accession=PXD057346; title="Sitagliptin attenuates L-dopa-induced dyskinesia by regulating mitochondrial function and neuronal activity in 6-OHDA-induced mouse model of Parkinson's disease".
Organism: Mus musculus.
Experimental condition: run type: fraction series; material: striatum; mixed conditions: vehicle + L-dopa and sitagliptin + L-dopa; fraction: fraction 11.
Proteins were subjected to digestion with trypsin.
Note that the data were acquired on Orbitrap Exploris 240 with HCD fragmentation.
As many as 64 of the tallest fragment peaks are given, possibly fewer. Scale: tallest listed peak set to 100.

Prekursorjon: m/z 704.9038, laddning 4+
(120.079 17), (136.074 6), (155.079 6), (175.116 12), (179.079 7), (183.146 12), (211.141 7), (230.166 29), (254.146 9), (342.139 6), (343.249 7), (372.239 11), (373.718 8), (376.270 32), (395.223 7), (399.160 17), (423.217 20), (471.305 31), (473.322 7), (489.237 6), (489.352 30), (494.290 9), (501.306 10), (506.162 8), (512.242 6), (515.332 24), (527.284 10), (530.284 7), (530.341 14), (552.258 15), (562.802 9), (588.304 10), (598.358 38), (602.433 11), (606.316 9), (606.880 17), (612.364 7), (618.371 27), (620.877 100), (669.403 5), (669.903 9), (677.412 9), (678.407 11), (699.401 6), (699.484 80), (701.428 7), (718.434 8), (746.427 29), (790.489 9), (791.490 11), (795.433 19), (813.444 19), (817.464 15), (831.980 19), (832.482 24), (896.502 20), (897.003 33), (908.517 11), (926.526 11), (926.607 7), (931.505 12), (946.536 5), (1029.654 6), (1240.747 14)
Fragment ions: {"175.116": "y1", "230.166": "cleaved tag", "254.146": "int. PGV", "343.249": "b1", "423.217": "int. PPID", "501.306": "y5", "515.332": "b5^2", "552.258": "int. PPIDE", "598.358": "y6", "612.364": "b7-NH3^2", "620.877": "b7^2", "669.403": "b8^2", "699.401": "y7", "795.433": "y8-H2O", "813.444": "y8", "831.980": "b11^2", "832.482": "b11^2 iso1", "896.502": "b12^2", "897.003": "b12^2 iso1", "908.517": "y9-H2O", "926.526": "y9", "1029.654": "b5", "1240.747": "b7"}
Ranked matches:
* (+229.16)-LLSK(+229.16)EPNPPIDEVINTPGVVAR: 99%
Intensity explained: 45%
Bond coverage: 12 of 21
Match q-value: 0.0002
Species: Mus musculus
Observed mass: 2815.586 Da